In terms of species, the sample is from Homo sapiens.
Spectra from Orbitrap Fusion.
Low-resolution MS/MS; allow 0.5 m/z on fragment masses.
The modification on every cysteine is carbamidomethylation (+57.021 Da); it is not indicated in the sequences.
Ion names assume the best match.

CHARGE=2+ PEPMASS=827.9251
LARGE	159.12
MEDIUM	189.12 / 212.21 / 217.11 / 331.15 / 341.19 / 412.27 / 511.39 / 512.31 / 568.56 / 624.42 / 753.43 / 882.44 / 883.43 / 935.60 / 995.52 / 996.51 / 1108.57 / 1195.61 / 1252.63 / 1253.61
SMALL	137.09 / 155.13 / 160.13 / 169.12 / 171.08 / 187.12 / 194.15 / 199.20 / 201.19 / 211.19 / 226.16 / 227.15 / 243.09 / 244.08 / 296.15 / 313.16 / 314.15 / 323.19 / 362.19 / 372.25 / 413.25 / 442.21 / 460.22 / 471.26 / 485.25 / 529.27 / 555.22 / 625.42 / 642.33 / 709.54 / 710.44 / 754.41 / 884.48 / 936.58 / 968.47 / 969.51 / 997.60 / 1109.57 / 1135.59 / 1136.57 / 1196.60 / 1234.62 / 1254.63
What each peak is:
155.13	y1 +K[Label:13C(6)15N(2)]
212.21	y2 +G
341.19	y3 +E
412.27	y4 +A
511.39	y5 +V
624.42	y6 +L
753.43	y7 +E
882.44	y8 +E
995.52	y9 +L
1108.57	y10 +L
1195.61	y11 +S
1252.63	y12 +G
217.11	b2 +SE
460.22	b4 +WG
137.09	y1-H2O
194.15	y2-H2O
323.19	y3-H2O
1234.62	y12-H2O
199.20	b2-H2O
442.21	b4-H2O
529.27	b5-H2O
642.33	b6-H2O
189.12	a2
159.12	imm. W
413.25	y4 isotope
512.31	y5 isotope
625.42	y6 isotope
754.41	y7 isotope
883.43	y8 isotope
996.51	y9 isotope
1109.57	y10 isotope
1196.60	y11 isotope
1253.61	y12 isotope
Sequence: SEWGSLLEELVAEGK[Label:13C(6)15N(2)] (0.99)
Modified residues: a heavy SILAC label on K15; Bonds covered: 13 of 14; Observed mass: 1653.836 Da